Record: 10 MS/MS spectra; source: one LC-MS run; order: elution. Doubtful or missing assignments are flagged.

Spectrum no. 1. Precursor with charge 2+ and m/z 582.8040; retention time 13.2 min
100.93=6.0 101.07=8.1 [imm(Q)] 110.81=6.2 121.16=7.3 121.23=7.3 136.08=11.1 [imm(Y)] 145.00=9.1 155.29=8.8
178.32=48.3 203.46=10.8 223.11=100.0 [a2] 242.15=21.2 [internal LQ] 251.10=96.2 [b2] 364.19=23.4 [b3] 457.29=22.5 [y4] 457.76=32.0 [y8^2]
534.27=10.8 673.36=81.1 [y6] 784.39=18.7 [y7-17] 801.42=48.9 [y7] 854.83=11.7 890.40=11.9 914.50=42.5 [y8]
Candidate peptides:
1. SYLQSEGRPK (probable)
Formula: C50H81N15O17 | Precursor error: -0.0 ppm | Intensity explained: 79% | Precursor neutral mass: 1163.593 Da | Order not shown by the fragments: S1-Y2, S5-E6, G7-K10

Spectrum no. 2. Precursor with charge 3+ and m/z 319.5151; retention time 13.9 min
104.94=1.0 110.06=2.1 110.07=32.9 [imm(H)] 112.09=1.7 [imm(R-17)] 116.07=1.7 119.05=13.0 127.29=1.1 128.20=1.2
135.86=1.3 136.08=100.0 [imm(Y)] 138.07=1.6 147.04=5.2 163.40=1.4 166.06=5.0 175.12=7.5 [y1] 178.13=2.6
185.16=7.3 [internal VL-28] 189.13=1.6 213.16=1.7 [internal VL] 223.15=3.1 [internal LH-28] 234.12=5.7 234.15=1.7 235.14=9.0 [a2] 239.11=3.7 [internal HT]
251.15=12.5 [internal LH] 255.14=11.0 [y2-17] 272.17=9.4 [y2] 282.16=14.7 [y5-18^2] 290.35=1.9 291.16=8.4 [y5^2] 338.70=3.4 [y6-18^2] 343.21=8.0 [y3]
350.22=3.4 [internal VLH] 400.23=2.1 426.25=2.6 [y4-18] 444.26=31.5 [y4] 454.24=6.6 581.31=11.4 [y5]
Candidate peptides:
1. YVLHTAPR (confident)
Formula: C44H69N13O11 | Precursor error: -0.5 ppm | Intensity explained: 83% | Precursor neutral mass: 955.523 Da | Order not shown by the fragments: Y1-L3

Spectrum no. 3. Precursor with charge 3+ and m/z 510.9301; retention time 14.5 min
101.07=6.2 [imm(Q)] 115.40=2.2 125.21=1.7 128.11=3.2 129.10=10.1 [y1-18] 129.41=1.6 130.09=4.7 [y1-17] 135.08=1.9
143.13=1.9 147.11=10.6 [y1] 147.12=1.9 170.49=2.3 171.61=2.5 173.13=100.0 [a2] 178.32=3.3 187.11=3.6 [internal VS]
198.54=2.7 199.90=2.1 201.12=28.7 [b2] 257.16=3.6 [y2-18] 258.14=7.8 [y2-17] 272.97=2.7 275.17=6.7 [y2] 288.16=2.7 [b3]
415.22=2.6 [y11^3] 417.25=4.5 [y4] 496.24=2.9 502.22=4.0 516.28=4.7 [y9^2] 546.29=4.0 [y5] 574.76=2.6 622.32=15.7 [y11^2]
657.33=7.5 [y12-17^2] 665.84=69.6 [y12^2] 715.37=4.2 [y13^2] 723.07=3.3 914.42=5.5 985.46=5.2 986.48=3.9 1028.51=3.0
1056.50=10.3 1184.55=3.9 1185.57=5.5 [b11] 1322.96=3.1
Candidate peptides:
1. TVSPDRSELEAAQK (confident)
Formula: C63H107N19O25 | Precursor error: -0.1 ppm | Intensity explained: 80% | Precursor neutral mass: 1529.768 Da | Order not shown by the fragments: P4-D5, R6-L9

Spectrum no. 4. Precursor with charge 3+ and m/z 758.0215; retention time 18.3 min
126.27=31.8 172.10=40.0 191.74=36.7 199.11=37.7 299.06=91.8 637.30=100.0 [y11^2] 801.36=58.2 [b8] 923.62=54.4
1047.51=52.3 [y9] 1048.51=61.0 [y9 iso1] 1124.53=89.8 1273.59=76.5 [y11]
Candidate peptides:
1. QMVAGNAEPTPETTEDAQNIR (possible)
Precursor neutral mass: 2271.043 Da

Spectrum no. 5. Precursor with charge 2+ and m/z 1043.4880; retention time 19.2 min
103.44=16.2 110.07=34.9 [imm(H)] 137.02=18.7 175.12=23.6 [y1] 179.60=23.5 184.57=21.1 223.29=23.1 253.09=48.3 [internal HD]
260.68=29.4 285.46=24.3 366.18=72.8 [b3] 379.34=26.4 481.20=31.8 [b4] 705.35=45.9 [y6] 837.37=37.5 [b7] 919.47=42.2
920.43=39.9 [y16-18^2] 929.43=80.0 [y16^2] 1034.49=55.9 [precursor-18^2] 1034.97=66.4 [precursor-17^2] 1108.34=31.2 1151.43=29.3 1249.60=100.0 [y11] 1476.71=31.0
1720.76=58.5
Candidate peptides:
1. DLHDENLSQDTLSQESVR (probable)
Formula: C84H136N26O36 | Precursor error: +0.2 ppm | Intensity explained: 63% | Precursor neutral mass: 2084.961 Da | Order not shown by the fragments: D1-L2, E5-L7, S8-L12, S13-V17

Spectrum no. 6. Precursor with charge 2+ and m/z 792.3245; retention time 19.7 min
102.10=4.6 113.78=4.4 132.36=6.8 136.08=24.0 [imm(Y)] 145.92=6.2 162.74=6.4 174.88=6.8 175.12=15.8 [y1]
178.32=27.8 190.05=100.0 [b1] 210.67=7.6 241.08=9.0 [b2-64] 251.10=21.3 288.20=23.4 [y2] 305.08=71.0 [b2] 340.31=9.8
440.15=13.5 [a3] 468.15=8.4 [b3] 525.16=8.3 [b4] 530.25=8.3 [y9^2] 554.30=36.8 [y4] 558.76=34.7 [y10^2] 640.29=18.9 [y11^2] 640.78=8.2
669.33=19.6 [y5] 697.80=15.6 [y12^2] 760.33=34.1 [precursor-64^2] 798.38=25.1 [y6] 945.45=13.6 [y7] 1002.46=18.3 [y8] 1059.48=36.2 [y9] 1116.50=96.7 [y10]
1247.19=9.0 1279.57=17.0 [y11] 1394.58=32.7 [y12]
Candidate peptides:
1. (ac)-M(ox)DYGGGFEDHELR (confident)
Formula: C67H94N18O25S | Precursor error: -0.9 ppm | Intensity explained: 85% | Precursor neutral mass: 1582.634 Da | Order not shown by the fragments: H10-E11

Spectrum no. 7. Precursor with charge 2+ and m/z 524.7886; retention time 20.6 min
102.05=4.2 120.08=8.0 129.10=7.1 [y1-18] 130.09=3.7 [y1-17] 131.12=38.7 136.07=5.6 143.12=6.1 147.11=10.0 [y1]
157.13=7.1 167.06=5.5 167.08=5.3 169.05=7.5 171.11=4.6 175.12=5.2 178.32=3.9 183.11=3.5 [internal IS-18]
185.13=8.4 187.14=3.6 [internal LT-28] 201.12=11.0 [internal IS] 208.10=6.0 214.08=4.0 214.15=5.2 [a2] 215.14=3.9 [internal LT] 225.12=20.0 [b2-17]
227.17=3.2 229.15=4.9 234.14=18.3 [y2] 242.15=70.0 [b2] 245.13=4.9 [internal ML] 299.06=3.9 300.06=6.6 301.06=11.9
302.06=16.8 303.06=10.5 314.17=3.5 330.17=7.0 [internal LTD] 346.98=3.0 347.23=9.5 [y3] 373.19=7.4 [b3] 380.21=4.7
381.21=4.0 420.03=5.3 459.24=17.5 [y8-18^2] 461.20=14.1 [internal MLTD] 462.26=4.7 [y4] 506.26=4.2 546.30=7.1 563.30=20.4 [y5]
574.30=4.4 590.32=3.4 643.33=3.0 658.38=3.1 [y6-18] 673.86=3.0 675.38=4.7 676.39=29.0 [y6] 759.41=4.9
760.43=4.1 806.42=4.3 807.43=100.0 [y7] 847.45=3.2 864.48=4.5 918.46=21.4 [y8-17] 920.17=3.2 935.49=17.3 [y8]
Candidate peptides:
1. IQMLTDISK (confident)
Formula: C45H81N11O15S | Precursor error: -0.7 ppm | Intensity explained: 62% | Precursor neutral mass: 1047.563 Da | Order not shown by the fragments: none

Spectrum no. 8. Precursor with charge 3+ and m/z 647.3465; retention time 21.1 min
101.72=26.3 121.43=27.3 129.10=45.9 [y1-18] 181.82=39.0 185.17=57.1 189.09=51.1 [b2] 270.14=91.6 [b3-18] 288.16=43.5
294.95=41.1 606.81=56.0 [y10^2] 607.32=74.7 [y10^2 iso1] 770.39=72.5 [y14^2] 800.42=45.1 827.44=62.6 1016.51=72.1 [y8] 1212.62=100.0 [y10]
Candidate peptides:
1. TSVLAAANPVESQWNPKK (probable)
Formula: C86H138N24O27 | Precursor error: +0.7 ppm | Intensity explained: 62% | Precursor neutral mass: 1939.018 Da | Order not shown by the fragments: T1-S2, V3-L4, A5-N8, P9-V10, E11-K18

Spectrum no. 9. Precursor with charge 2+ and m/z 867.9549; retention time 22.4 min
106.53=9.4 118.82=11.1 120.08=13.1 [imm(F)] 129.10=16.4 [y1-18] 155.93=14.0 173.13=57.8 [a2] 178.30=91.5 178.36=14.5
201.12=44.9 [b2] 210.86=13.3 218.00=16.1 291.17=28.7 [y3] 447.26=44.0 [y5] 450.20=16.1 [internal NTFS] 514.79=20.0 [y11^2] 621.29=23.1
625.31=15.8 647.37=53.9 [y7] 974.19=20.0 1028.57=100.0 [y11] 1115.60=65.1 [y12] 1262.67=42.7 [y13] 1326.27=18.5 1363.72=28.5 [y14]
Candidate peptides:
1. TVGNTFSPANVSLGVGSK (probable)
Formula: C75H123N21O26 | Precursor error: +0.2 ppm | Intensity explained: 68% | Precursor neutral mass: 1733.895 Da | Order not shown by the fragments: T1-V2, G3-N4, P8-V11, S12-L13, G14-V15, G16-K18

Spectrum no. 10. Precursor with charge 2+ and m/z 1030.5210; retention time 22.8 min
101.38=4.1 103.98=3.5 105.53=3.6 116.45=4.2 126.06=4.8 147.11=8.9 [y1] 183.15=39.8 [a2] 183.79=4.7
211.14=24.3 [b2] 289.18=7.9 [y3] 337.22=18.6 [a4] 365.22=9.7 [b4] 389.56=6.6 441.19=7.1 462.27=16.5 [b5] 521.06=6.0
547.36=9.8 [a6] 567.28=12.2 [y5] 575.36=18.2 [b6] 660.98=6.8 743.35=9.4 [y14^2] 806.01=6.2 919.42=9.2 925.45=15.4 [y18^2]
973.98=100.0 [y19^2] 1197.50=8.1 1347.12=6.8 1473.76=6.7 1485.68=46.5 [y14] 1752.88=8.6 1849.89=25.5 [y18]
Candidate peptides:
1. LPPGPIPGYSVTQADYDAAK (probable)
Formula: C94H142N22O30 | Precursor error: +0.6 ppm | Intensity explained: 79% | Precursor neutral mass: 2059.027 Da | Order not shown by the fragments: P3-G4, P7-D15, Y16-D17

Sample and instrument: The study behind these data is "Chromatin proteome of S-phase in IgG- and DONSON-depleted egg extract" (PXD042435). Organism of origin: Xenopus laevis. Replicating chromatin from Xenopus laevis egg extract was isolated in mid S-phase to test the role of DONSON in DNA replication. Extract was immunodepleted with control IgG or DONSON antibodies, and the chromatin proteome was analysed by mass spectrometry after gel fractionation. Sample conditions: material: egg extract replicating chromatin; fraction: band 06. Peptides were produced with trypsin as the protease. The experiment used Orbitrap Fusion Lumos as its mass spectrometer.